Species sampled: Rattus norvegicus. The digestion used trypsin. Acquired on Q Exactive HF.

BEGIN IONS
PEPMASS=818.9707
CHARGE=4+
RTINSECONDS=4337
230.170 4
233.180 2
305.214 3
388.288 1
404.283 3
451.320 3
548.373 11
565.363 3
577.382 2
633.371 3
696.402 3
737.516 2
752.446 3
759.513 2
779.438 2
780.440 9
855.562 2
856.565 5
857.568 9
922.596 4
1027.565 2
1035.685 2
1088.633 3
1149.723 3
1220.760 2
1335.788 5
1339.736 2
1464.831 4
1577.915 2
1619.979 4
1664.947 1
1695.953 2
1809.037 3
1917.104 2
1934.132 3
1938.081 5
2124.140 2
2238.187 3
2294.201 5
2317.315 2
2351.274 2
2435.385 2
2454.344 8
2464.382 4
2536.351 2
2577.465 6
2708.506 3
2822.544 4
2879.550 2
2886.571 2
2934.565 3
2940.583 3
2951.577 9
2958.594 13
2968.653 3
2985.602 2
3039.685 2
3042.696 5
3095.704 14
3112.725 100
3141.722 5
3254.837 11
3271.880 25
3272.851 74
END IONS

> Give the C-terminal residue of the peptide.
Lysine, i.e. K.

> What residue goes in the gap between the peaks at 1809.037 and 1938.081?
The peaks are 129.044 apart, matching glutamate (E) with residue mass 129.043.

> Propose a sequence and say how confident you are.
(tmtpro)-K(tmtpro)GQLNADEISLRPAQSFLMNK(tmtpro) - 99%

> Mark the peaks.
  305.214 tag ion
  451.320 y1
  565.363 y2
  696.402 y3
  737.516 b1
  922.596 b3
  1035.685 b4
  1149.723 b5
  1220.760 b6
  1335.788 b7
  1339.736 y9
  1464.831 b8
  1577.915 b9
  1664.947 b10
  1695.953 y12
  1809.037 y13
  1917.104 b12-NH3
  1934.132 b12
  1938.081 y14
  2124.140 y16
  2238.187 y17
  2317.315 b16
  2351.274 y18
  2464.382 b17
  2536.351 y20
  2577.465 b18
  2708.506 b19
  2822.544 b20
  3272.851 parent

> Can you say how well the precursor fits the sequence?
Referenced to the computed m/z of 818.9706, the error is +0.1 ppm.